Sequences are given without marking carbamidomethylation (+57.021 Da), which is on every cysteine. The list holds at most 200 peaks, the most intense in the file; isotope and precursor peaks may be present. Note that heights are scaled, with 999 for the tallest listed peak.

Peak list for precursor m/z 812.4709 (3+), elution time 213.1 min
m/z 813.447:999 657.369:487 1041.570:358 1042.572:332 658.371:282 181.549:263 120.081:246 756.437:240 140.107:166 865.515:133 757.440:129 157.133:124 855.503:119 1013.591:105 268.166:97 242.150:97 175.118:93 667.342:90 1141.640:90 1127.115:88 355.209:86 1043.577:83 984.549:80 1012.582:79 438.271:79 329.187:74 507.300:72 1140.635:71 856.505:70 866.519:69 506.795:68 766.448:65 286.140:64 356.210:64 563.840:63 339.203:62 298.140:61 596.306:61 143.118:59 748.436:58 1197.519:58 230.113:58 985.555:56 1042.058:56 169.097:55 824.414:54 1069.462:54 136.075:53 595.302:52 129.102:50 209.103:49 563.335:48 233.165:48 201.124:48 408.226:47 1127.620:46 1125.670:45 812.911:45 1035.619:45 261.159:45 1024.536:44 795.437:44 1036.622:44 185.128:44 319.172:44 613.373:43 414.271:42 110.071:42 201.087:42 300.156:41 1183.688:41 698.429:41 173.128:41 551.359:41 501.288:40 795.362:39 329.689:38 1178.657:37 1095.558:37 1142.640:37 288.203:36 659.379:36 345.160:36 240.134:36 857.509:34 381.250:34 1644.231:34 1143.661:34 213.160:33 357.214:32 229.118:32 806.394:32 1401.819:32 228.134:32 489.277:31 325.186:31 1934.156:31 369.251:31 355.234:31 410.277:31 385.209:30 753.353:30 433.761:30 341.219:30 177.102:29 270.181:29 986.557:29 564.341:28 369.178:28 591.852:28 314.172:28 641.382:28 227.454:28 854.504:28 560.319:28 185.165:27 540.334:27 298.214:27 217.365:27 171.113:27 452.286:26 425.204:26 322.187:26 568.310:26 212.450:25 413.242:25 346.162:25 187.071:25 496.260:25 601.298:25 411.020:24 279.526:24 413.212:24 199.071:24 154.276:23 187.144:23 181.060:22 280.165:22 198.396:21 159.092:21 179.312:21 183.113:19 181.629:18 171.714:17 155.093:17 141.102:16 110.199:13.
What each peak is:
  175.118 y1 +R
  319.172 y3 +SG
  489.277 y5 +AV
  560.319 y6 +A
  657.369 y7 +P
  329.187 y7++
  756.437 y8 +V
  855.503 y9 +V
  984.549 y10 +E
  1041.570 y11 +G
  1140.635 y12 +V
  171.113 b2 +AV
  268.166 b3 +P
  339.203 b4 +A
  438.271 b5 +V
  551.359 b6 +L
  766.448 b9 +GSA
  1035.619 b12 +GLV
  1024.536 y11-NH3
  748.436 b9-H2O
  143.118 a2
  410.277 a5
  240.134 int PAA
  242.150 int AGL
  270.181 int VLG
  286.140 int VGE
  341.219 int AVLG
  357.214 int VLGS
  381.250 int PAVL
  385.209 int VGEV
  120.081 imm(F)
  329.689 y7++ isotope
  658.371 y7 isotope
  659.379 y7 2nd isotope
  757.440 y8 isotope
  856.505 y9 isotope
  857.509 y9 2nd isotope
  985.555 y10 isotope
  986.557 y10 2nd isotope
  1036.622 b12 isotope
  1042.572 y11 isotope
  1043.577 y11 2nd isotope
  1141.640 y12 isotope
  1142.640 y12 2nd isotope
Peptide call: AVPAVLGSAGLVFLVGEVVPAAVSGR
Probability correct: 0.98
Alternatives: none found
Chemical formula: C112H187N29O31 | Explained intensity: 43% | Source protein: Metal transporter CNNM3 (CNNM3, Q8NE01) | Location: 221-246 | Taxon: Homo sapiens

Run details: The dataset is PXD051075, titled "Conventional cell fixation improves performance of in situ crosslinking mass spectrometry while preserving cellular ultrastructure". The study covers Escherichia coli and Homo sapiens. The peptides come from proteins digested with trypsin. Acquisition: HCD on Orbitrap Eclipse.